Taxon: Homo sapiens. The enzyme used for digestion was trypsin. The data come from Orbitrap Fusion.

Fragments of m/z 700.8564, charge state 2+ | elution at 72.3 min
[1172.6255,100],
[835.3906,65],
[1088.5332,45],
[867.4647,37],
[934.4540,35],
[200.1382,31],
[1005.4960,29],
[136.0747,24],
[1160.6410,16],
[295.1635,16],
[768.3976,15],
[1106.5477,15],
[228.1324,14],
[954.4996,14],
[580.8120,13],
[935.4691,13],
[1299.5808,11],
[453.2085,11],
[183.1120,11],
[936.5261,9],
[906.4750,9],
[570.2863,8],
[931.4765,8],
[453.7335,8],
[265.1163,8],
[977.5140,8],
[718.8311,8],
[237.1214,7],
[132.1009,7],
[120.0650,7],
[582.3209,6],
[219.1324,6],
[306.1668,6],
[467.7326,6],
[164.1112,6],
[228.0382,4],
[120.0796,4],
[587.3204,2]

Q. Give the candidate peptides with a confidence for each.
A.
* SLHDPDGLVATYI	0.99

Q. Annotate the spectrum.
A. 132.1009: y1+, 295.1635: y2+, 453.2085: b4+, 835.3906: b8+, 934.4540: b9+, 467.7326: b9++, 1005.4960: b10+, 1106.5477: b11+, 183.1120: b2-H2O+, 1088.5332: b11-H2O+, 237.1214: internal TY-CO, 265.1163: internal TY, 136.0747: immonium Y

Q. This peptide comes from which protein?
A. Adipocyte plasma membrane-associated protein (APMAP, Q9HDC9), residues 376 to 388.

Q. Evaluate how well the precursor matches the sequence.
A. The mass error is -0.1 ppm, as the calculated m/z is 700.8564.

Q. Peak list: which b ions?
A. b4, b8, b9, b10 and b11.

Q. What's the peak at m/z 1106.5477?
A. Assignment for m/z 1106.5477: b11+, i.e. the first 11 residues (SLHDPDGLVAT), charge 1+.